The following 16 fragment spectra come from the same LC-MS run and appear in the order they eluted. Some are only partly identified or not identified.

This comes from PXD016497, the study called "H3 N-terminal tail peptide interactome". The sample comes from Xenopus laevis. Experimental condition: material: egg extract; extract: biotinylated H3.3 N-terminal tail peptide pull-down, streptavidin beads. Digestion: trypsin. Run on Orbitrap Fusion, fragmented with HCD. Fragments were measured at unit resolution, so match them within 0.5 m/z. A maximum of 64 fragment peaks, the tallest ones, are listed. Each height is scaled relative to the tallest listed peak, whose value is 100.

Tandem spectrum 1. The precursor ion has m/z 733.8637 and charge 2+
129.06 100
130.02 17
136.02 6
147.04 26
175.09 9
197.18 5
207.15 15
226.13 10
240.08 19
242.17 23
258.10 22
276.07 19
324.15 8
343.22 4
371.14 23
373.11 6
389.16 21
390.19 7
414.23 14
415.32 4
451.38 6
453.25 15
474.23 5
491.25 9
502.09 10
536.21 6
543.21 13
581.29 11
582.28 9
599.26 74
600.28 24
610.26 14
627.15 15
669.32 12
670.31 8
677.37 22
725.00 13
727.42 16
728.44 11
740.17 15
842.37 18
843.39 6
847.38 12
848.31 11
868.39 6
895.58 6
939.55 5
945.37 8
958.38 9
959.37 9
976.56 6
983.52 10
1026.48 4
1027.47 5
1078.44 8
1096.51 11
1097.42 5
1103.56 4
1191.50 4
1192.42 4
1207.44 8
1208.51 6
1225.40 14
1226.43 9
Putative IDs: {"LKECC[+47.9847]DKPLLEK": 0.60, "LKEC[+47.9847]CDKPLLEK": 0.25}
The doubt is over which residue is modified.
Matched peaks, assuming the first: 129.06 -> y1-H2O, 147.04 -> y1, 242.17 -> b2, 258.10 -> y2-H2O, 276.07 -> y2, 343.22 -> a3, 371.14 -> b3, 389.16 -> y3, 390.19 -> y3+i, 474.23 -> b4, 581.29 -> y5-H2O, 599.26 -> y5, 600.28 -> y5+i, 677.37 -> y11^2, 725.00 -> p-H2O^2, 727.42 -> y6, 740.17 -> b6, 842.37 -> y7, 843.39 -> y7+i, 868.39 -> b7, 1096.51 -> y9, 1097.42 -> y9+i, 1191.50 -> b10, 1207.44 -> y10-H2O, 1225.40 -> y10, 1226.43 -> y10+i

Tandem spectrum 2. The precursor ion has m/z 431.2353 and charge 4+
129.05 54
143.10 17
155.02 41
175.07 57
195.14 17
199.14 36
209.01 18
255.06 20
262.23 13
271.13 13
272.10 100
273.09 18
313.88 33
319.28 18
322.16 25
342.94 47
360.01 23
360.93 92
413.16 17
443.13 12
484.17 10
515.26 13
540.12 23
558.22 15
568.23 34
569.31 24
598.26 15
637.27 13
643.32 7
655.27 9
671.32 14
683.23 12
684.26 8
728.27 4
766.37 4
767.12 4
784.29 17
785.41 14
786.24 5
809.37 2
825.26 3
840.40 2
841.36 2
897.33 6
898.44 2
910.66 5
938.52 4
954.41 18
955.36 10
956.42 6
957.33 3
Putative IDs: {"KGEKDIPGLTDNT[-18.0106]VPR": 0.40, "KGEKDIPGLT[-18.0106]DNTVPR": 0.25, "KGEKDIPGLTD[-18.0106]NTVPR": 0.20}
The doubt is over which residue is modified.
Matched peaks, assuming the first: 175.07 -> y1, 255.06 -> y2-NH3, 272.10 -> y2, 313.88 -> b9^3, 413.16 -> b8^2, 443.13 -> b4, 540.12 -> b5-H2O, 558.22 -> b5, 568.23 -> y5, 643.32 -> a6, 671.32 -> b6, 683.23 -> y6, 766.37 -> y7-H2O, 784.29 -> y7, 825.26 -> b8, 897.33 -> y8, 898.44 -> y8+i, 938.52 -> b9, 954.41 -> y9, 955.36 -> y9+i

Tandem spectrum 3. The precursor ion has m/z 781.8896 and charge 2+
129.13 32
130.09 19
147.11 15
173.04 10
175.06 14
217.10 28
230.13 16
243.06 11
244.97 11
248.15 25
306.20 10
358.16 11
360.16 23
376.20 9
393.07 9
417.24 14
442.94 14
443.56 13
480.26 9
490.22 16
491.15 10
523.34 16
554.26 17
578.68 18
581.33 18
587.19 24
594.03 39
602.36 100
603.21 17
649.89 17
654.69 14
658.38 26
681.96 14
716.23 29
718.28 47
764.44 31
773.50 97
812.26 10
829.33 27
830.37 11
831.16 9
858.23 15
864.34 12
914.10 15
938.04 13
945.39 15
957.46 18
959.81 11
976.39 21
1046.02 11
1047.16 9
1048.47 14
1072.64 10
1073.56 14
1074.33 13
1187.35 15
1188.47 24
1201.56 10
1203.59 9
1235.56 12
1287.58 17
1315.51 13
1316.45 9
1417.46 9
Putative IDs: {"PFDARFPNQNQTK": 0.99}
Matched peaks: 129.13 -> y1-H2O, 147.11 -> y1, 217.10 -> a2, 230.13 -> y2-H2O, 244.97 -> b2, 248.15 -> y2, 358.16 -> y3-H2O, 360.16 -> b3, 376.20 -> y3, 490.22 -> y4, 587.19 -> b5, 602.36 -> y10^2, 658.38 -> b11^2, 716.23 -> b6-H2O, 829.33 -> y7, 830.37 -> y7+i, 945.39 -> b8, 976.39 -> y8, 1073.56 -> b9, 1203.59 -> y10, 1287.58 -> a11, 1315.51 -> b11, 1316.45 -> b11+i

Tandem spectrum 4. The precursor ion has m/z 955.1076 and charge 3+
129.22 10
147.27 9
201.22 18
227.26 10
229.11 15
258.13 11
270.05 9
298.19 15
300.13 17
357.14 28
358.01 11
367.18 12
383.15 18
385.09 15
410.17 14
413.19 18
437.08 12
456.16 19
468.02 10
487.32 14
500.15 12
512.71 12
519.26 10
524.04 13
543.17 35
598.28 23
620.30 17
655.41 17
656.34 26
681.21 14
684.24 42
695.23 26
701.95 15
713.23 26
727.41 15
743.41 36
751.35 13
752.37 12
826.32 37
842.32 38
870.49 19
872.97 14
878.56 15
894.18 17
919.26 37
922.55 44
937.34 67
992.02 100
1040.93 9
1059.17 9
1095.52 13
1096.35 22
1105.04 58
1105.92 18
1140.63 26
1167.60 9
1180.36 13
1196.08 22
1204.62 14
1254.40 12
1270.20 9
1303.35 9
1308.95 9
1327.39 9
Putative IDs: {"VEQVQAPEPESSEQEME[+14.0157]DHPVAQQK": 0.20, "VEQVQAPEPESSEQE[+14.0157]MEDHPVAQQK": 0.05, "VEQVQAPEPESSE[+14.0157]QEMEDHPVAQQK": 0.05}
The doubt is over which residue is modified.
Matched peaks, assuming the first: 147.27 -> y1, 201.22 -> a2, 229.11 -> b2, 258.13 -> y2-NH3, 357.14 -> b3, 385.09 -> y3-H2O, 456.16 -> b4, 655.41 -> b6, 727.41 -> y12^2, 922.55 -> y8, 992.02 -> y17^2, 1105.04 -> y19^2, 1140.63 -> y20^2, 1204.62 -> y21^2, 1254.40 -> y22^2

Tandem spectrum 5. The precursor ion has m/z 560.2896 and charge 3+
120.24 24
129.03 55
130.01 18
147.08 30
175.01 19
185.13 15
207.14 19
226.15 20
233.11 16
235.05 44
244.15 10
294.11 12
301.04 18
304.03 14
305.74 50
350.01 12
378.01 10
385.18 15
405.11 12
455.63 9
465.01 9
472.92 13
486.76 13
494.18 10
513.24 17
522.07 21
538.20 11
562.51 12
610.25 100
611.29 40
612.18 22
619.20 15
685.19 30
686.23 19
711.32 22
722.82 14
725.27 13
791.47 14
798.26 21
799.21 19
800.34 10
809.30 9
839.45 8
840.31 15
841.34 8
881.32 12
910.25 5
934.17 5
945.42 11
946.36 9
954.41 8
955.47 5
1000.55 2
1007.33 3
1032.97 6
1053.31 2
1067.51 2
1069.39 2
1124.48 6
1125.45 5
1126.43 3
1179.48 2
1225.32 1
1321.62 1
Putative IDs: {"PHDDFIDKTPQLPR": 0.99}
Matched peaks: 175.01 -> y1, 207.14 -> a2, 233.11 -> b4^2, 235.05 -> b2, 305.74 -> y5^2, 350.01 -> b3, 385.18 -> y3, 465.01 -> b4, 513.24 -> y4, 610.25 -> y5, 611.29 -> y5+i, 711.32 -> y6, 722.82 -> y12^2, 725.27 -> b6, 791.47 -> y13^2, 839.45 -> y7, 840.31 -> b7, 841.34 -> b7+i, 954.41 -> y8, 955.47 -> y8+i, 1067.51 -> y9, 1069.39 -> b9

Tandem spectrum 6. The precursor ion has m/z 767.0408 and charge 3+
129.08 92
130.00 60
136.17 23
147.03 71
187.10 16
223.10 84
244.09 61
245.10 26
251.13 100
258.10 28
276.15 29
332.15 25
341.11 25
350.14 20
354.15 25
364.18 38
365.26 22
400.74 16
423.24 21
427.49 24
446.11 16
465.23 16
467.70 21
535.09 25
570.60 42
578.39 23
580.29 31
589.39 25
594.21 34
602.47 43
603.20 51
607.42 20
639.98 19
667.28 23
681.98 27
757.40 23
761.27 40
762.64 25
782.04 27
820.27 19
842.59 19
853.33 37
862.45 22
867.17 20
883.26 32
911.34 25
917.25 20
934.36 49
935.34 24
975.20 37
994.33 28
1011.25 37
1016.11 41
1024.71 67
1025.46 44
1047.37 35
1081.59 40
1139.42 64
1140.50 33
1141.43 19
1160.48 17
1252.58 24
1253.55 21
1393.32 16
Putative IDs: {"HLVDEPQ[+0.9840]NLIKQNCDQFEK": 0.75, "HLVDEPQN[+0.9840]LIKQNCDQFEK": 0.25}
The doubt is over which residue is modified.
Matched peaks, assuming the first: 129.08 -> y1-H2O, 147.03 -> y1, 223.10 -> a2, 251.13 -> b2, 258.10 -> y2-H2O, 276.15 -> y2, 332.15 -> b3-H2O, 350.14 -> b3, 423.24 -> y3, 465.23 -> b4, 467.70 -> b8^2, 570.60 -> y9^2, 594.21 -> b5, 761.27 -> p-H2O^3, 820.27 -> b7, 853.33 -> y14^2, 883.26 -> y7, 934.36 -> b8, 935.34 -> b8+i, 975.20 -> y16^2, 994.33 -> y8-NH3, 1011.25 -> y8, 1024.71 -> y17^2, 1047.37 -> b9, 1081.59 -> y18^2, 1139.42 -> y9, 1140.50 -> y9+i, 1160.48 -> b10, 1252.58 -> y10, 1253.55 -> y10+i

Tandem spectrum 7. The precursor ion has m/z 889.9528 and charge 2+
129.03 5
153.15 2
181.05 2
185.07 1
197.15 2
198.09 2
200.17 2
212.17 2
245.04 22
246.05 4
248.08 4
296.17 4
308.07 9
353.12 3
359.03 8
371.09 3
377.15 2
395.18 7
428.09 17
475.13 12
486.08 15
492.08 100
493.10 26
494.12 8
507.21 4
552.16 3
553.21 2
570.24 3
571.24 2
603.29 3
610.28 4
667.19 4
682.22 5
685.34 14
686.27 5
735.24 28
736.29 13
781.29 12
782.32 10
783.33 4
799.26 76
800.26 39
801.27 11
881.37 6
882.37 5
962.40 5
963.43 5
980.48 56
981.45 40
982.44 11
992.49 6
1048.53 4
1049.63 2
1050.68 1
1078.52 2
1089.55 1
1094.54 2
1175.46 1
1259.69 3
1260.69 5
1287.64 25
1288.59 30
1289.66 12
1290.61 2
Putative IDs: {"AKPSSVDPVVPPIPM[+15.9949]ND": 0.98}
Matched peaks: 200.17 -> b2, 248.08 -> y2, 377.15 -> y3-H2O, 395.18 -> y3, 475.13 -> y4-NH3, 492.08 -> y4, 493.10 -> y4+i, 552.16 -> b6-H2O, 570.24 -> b6, 667.19 -> b7-H2O, 685.34 -> b7, 686.27 -> b7+i, 781.29 -> y7-H2O, 799.26 -> y7, 800.26 -> y7+i, 962.40 -> b10-H2O, 980.48 -> b10, 981.45 -> b10+i, 1259.69 -> a13, 1287.64 -> b13

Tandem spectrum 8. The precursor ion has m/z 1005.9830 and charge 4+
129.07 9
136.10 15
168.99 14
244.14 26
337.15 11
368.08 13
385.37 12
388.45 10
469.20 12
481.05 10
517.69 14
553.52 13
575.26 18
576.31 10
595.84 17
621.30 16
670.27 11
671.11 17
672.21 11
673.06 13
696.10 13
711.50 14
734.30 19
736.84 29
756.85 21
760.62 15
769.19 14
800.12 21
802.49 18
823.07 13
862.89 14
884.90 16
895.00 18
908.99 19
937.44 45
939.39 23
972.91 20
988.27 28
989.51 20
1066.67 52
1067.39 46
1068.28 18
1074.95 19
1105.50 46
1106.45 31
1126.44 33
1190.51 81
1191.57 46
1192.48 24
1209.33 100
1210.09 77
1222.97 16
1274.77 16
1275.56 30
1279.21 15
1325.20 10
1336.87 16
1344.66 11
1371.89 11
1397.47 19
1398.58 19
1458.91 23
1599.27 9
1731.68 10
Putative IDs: {"RPSYAPPPAPAPAAQMPSTPGFVGYN[+0.9840]PYSHLAYNNYR": 0.30, "RPSYAPPPAPAPAAQ[+0.9840]MPSTPGFVGYNPYSHLAYNNYR": 0.20}
The doubt is over which residue is modified.
Matched peaks, assuming the first: 129.07 -> a1, 136.10 -> imm Y, 385.37 -> b7^2, 469.20 -> b9^2, 517.69 -> b10^2, 553.52 -> b11^2, 575.26 -> b5, 673.06 -> b14^2, 736.84 -> b15^2, 756.85 -> y12^2, 769.19 -> b7, 800.12 -> y6, 802.49 -> b16^2, 937.44 -> b9, 972.91 -> y26^3, 1066.67 -> y18^2, 1105.50 -> b11, 1106.45 -> b11+i, 1190.51 -> b34^3, 1209.33 -> y21^2, 1275.56 -> y22^2, 1344.66 -> b14, 1397.47 -> y11, 1398.58 -> y11+i, 1458.91 -> y26^2

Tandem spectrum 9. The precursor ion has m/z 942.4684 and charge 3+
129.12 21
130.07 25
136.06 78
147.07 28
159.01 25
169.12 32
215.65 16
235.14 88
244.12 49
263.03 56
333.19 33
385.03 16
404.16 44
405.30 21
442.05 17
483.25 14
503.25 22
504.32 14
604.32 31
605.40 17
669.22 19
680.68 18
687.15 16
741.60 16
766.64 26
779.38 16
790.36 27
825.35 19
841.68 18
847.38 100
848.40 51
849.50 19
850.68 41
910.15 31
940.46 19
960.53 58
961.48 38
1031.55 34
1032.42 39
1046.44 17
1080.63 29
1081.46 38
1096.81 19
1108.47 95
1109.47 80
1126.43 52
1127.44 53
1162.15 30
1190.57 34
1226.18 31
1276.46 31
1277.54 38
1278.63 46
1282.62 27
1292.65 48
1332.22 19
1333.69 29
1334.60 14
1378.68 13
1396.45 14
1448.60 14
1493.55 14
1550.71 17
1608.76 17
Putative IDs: {"YVLTGRYDSAPAT[-18.0106]DGSGTALGWTVAWK": 0.50, "YVLTGRYDSAPATD[-18.0106]GSGTALGWTVAWK": 0.25, "YVLTGRYDSAPATDGSGT[-18.0106]ALGWTVAWK": 0.05}
The doubt is over which residue is modified.
Matched peaks, assuming the first: 129.12 -> y1-H2O, 130.07 -> y1-NH3, 136.06 -> imm Y, 147.07 -> y1, 159.01 -> imm W, 235.14 -> a2, 263.03 -> b2, 333.19 -> y2, 404.16 -> y3, 503.25 -> y4, 604.32 -> y5, 680.68 -> b13-H2O^2 or b13-NH3^2, 766.64 -> y15^2 or b15-H2O^2, 790.36 -> y6, 825.35 -> a7, 847.38 -> y7, 848.40 -> y7+i, 850.68 -> y17^2, 940.46 -> a8, 960.53 -> y8, 961.48 -> y8+i, 1031.55 -> y9, 1108.47 -> b10-H2O, 1109.47 -> b10-H2O+i, 1126.43 -> b10, 1162.15 -> b23^2, 1276.46 -> y12, 1277.54 -> b12-NH3, 1282.62 -> y25^2, 1333.69 -> y13, 1334.60 -> y13+i, 1448.60 -> y14

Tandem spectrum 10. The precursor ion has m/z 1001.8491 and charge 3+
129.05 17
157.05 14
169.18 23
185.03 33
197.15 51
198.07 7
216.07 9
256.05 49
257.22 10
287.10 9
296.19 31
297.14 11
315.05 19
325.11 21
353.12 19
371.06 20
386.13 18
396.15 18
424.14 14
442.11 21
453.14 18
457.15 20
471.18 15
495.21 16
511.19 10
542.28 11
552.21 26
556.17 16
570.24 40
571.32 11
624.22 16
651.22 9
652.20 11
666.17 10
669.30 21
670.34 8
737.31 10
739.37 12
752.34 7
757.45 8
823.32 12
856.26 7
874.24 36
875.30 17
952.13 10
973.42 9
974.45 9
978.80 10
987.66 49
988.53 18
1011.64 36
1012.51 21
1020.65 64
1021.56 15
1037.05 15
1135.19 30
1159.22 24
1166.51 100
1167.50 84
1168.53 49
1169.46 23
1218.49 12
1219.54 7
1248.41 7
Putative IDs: {"AIAVSAGVPVVPGTDAPISC[+31.9898]LTEAKEFSNK": 0.30}
Matched peaks: 129.05 -> y1-H2O, 157.05 -> a2, 185.03 -> b2, 256.05 -> b3, 424.14 -> b5-H2O, 442.11 -> b5, 495.21 -> y4, 542.28 -> a7, 552.21 -> b7-H2O, 570.24 -> b7, 571.32 -> b7+i, 624.22 -> y5, 651.22 -> y11^2 or b8-H2O, 669.30 -> b8, 670.34 -> b8+i, 752.34 -> y6, 823.32 -> y7, 1020.65 -> y19^2, 1166.51 -> y10, 1167.50 -> y10+i

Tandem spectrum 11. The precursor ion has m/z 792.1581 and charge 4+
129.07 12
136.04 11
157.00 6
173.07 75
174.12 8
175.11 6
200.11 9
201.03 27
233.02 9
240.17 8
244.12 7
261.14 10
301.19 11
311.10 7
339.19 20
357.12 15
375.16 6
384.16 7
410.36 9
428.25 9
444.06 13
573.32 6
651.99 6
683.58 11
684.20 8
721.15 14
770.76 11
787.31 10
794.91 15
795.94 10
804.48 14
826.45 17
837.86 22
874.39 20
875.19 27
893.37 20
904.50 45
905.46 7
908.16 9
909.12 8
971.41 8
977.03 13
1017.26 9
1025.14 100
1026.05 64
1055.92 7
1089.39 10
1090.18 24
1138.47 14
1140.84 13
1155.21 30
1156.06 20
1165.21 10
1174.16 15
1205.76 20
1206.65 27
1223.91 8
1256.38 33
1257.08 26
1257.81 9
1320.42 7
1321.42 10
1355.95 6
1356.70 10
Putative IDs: {"VGVTVAQTTMEPH[+15.9949]LLEACVRDVLNETAPR": 0.15, "VGVTVAQTTMEP[+15.9949]HLLEACVRDVLNETAPR": 0.10, "VGVTVAQTTM[+15.9949]EPHLLEACVRDVLNETAPR": 0.05}
The doubt is over which residue is modified.
Matched peaks, assuming the first: 129.07 -> a2, 157.00 -> b2, 339.19 -> b4-H2O, 357.12 -> b4, 428.25 -> a5, 444.06 -> y4, 573.32 -> y5, 770.76 -> y20^3, 787.31 -> y14^2, 837.86 -> y22^3, 904.50 -> y24^3, 1025.14 -> y18^2, 1155.21 -> y20^2, 1205.76 -> y21^2, 1256.38 -> y22^2, 1320.42 -> y23^2, 1355.95 -> y24^2

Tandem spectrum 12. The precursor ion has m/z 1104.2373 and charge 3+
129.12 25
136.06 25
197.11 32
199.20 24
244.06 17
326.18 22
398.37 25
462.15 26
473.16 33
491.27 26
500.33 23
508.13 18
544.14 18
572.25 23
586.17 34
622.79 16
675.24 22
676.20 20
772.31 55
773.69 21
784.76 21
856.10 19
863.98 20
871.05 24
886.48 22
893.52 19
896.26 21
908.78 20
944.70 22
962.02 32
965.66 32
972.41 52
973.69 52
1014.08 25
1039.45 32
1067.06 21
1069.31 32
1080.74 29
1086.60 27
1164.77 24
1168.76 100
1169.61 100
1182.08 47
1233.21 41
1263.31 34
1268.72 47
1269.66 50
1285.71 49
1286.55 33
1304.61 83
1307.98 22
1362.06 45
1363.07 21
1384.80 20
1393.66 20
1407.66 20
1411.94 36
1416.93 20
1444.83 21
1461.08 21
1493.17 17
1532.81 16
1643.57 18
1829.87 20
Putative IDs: {"VPEYTIAAEPSEGHPSFLVAEISLPNVTSVR picked at isotope +1": 0.35, "VPEYTIAAEPSEGHPSFLVAEISLPN[+0.9840]VTSVR": 0.05}
Matched peaks, assuming the first: 136.06 -> imm Y, 197.11 -> b2, 326.18 -> b3, 462.15 -> y4, 544.14 -> y5-NH3, 572.25 -> b5-H2O, 675.24 -> y6, 772.31 -> y7, 972.41 -> y9, 1039.45 -> b20-H2O^2, 1168.76 -> y22^2, 1169.61 -> b22^2, 1233.21 -> y23^2, 1268.72 -> y24^2, 1269.66 -> b24^2, 1285.71 -> y12, 1286.55 -> y12+i, 1304.61 -> y25^2, 1384.80 -> y13, 1493.17 -> y28^2

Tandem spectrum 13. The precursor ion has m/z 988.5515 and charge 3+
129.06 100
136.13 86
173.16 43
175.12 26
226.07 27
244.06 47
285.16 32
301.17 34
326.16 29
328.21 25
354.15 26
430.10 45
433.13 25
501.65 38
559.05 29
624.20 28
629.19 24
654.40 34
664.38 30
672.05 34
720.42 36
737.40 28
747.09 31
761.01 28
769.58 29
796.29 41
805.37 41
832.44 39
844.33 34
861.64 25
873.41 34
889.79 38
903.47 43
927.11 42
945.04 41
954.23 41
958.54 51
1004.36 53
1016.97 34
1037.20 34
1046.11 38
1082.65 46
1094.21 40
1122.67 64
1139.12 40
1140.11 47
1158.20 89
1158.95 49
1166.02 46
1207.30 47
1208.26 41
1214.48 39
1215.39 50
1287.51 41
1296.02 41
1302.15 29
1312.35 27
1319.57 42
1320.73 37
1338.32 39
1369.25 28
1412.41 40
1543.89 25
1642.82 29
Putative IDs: {"GTTITLVLKEEATDYLELETIKNLVR picked at isotope +1": 0.70}
Matched peaks: 136.13 -> imm Y, 175.12 -> y1, 629.19 -> b12^2 or y5, 889.79 -> y15^2, 954.23 -> y16^2, 1082.65 -> y18^2, 1139.12 -> y19^2, 1214.48 -> y10, 1296.02 -> y22^2

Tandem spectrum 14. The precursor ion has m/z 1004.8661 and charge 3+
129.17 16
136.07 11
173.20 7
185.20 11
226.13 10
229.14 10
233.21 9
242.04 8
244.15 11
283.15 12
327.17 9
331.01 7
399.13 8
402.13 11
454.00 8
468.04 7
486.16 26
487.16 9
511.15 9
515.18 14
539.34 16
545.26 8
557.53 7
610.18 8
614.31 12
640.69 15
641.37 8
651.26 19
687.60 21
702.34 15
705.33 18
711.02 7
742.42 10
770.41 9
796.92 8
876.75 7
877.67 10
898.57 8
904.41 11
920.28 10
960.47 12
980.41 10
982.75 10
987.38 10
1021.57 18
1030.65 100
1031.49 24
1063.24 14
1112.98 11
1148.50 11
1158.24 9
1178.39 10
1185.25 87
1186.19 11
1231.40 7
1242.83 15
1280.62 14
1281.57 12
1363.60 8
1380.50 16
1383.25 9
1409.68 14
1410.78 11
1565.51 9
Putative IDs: {"ASPSSVDPVIPPIPMN[+0.9840]EPPPGFRDILLR": 0.80}
Matched peaks: 402.13 -> a5, 511.15 -> b6-H2O, 641.37 -> y11^2, 687.60 -> y18^3, 705.33 -> y12^2, 876.75 -> y15^2, 1021.57 -> y18-H2O^2, 1030.65 -> y18^2, 1185.25 -> y21^2, 1242.83 -> y22^2, 1280.62 -> y11, 1281.57 -> y11+i, 1363.60 -> b26^2, 1409.68 -> y12, 1410.78 -> y12+i

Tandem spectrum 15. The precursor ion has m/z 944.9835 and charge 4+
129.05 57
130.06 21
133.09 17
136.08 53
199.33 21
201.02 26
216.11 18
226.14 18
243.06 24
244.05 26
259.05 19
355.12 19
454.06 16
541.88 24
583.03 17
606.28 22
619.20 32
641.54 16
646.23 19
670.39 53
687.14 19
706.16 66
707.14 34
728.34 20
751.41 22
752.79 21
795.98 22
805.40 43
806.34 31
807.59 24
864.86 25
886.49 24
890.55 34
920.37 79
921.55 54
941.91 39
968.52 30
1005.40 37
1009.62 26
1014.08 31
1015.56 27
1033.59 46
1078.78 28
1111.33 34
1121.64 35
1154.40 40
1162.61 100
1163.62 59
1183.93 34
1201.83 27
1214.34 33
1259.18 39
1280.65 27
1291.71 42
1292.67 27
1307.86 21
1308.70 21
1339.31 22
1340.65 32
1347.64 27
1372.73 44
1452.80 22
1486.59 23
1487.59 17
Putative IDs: {"SFLLQHNQLEELPDSIGHLSILEELDVSNNCLR picked at isotope +1": 0.85}
Matched peaks: 606.28 -> b10^2, 619.20 -> y5, 646.23 -> y11^2, 670.39 -> b11^2, 687.14 -> b18^3, 706.16 -> y6, 707.14 -> y6+i, 805.40 -> y7, 920.37 -> y8, 921.55 -> y8+i, 968.52 -> b8, 1015.56 -> y9-H2O, 1033.59 -> y9, 1162.61 -> y10 or y21^2, 1291.71 -> y11, 1292.67 -> y11+i, 1307.86 -> b23^2, 1339.31 -> y24-H2O^2, 1452.80 -> b12, 1486.59 -> b26^2

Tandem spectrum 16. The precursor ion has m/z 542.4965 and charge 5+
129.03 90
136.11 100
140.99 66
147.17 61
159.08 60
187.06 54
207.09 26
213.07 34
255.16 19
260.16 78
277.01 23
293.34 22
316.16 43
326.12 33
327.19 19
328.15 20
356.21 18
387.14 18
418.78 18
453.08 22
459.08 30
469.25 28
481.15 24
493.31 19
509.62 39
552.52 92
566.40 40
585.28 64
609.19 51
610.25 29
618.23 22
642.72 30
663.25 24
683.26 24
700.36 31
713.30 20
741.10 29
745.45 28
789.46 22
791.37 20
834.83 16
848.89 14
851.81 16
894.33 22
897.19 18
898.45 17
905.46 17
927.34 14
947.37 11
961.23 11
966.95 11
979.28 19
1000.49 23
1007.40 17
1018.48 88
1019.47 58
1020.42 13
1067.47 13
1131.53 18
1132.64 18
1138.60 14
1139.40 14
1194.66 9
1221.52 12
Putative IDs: unknown